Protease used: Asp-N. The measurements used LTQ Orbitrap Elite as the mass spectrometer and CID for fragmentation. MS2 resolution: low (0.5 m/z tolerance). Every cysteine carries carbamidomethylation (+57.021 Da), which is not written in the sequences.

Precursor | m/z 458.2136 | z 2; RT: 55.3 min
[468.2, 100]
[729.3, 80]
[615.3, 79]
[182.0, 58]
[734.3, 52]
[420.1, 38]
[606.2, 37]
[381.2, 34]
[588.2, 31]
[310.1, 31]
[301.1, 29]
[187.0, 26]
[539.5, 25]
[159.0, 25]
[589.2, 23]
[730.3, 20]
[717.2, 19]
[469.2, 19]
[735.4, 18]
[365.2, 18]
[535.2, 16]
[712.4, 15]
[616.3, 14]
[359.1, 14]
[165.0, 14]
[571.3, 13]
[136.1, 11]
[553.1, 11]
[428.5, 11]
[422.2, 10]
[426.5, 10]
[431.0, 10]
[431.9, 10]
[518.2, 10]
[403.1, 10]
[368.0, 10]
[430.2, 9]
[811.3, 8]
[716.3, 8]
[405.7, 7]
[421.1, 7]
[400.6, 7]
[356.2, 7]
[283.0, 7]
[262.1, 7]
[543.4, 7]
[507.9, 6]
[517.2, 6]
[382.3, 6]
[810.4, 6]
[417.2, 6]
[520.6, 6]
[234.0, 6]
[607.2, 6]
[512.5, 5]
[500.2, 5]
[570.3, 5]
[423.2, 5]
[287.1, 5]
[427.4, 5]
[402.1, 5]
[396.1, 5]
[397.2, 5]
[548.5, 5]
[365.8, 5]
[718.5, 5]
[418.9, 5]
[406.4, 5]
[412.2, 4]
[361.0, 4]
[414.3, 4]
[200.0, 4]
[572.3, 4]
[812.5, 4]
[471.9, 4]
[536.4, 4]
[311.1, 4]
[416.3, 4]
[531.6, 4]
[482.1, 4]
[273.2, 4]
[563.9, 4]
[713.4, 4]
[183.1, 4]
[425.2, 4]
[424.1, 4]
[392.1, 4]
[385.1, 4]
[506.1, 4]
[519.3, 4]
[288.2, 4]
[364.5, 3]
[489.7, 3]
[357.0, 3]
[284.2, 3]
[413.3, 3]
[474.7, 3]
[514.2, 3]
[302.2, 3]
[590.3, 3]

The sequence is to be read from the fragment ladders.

The uncharged mass of the precursor at m/z 458.2136 (2+) is 914.413 Da.

Series: y; read from: C-terminus; start: water plus a proton (19.018):
y1 182.0: +163.0 = Y
y2 310.1: +128.1 = K/Q
y3 381.2: +71.1 = A
y4 468.2: +87.0 = S
y5 615.3: +147.1 = F
y6 729.3: +114.0 = N
How far from the last y ion to MH+? 186.1 = tentatively W, or A + D, or E + G, or S + V, order unknown

b ions, from the N-terminus, starting at a proton (1.007):
b(n) 187.0: +186.0 = tentatively W, or A + D, or E + G, or S + V, order unknown
b(n) 301.1: +114.1 = N
b(n) 535.2: +234.1 = tentatively A + Y, or F + S, or H + P, or M(+15.99) + S, order unknown
b(n) 606.2: +71.0 = A
b(n) 734.3: +128.1 = K/Q
From the final b ion to the full peptide (MH+, water subtracted): 163.1 = Y

Combined: <gap 186.0>NFSA(K/Q)Y. These steps give only the mass of each gap.

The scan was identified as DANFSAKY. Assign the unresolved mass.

186.0: DA, 186.064 by calculation
Peptide mass: 914.413 Da (calculated).

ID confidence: high
Interpreted peaks: imm Y = 136.1, a2 = 159.0, y1 = 182.0, b2 = 187.0, b3-18 = 283.0, b3 = 301.1, y2 = 310.1, y6^2+ = 365.2, y3 = 381.2, y3 M+1 = 382.3, b4-18 = 430.2, b4-17 = 431.0, y4 = 468.2, y4 M+1 = 469.2, b5-18 = 517.2, b5 = 535.2, b5 M+1 = 536.4, b6-18 = 588.2, b6 = 606.2, b6 M+1 = 607.2, y5 = 615.3, y5 M+1 = 616.3, b7-18 = 716.3, b7-17 = 717.2, y6 = 729.3, y6 M+1 = 730.3, b7 = 734.3, b7 M+1 = 735.4